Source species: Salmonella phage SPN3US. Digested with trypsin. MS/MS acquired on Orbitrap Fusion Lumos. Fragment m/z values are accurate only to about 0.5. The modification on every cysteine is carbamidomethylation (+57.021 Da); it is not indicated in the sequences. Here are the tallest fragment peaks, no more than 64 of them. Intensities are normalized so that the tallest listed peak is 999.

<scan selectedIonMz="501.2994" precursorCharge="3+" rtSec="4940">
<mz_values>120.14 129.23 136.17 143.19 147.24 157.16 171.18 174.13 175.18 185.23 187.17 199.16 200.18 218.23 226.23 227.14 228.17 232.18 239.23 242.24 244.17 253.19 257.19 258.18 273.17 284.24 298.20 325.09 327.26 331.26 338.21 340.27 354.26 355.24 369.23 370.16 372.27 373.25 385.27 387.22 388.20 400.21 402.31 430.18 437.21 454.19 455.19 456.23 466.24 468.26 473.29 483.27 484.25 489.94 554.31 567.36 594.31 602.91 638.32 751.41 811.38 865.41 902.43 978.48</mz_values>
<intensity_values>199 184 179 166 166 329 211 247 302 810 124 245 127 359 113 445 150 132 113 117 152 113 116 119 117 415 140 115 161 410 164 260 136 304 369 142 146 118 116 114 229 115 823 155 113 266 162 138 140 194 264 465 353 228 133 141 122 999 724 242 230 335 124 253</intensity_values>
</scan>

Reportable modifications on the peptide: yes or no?
Modifications to report: none.

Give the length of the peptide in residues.
Residue count: 14.

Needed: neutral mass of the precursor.
1500.876 Da, from (m/z − 1.00728) × 3.

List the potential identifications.
LALPELNIGLVHGR [near certain, 99%]

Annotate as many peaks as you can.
{"175.18": "y(1)", "232.18": "y(2)", "369.23": "y(3)", "468.26": "y(4)", "638.32": "y(6)", "865.41": "y(8)", "978.48": "y(9)", "489.94": "y(9)^2+", "554.31": "y(10)^2+", "602.91": "y(11)^2+", "402.31": "y(11)^3+", "298.20": "b(3)", "567.36": "b(11)^2+", "157.16": "a(2) or y(1)-H2O", "185.23": "b(2) or y(3)^2+", "751.41": "y(7) or b(7)"}

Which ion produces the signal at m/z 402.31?
The signal at m/z 402.31 corresponds to y(11)^3+, namely the last 11 residues (PELNIGLVHGR), charge 3+.

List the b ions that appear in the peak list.
b3 and b11.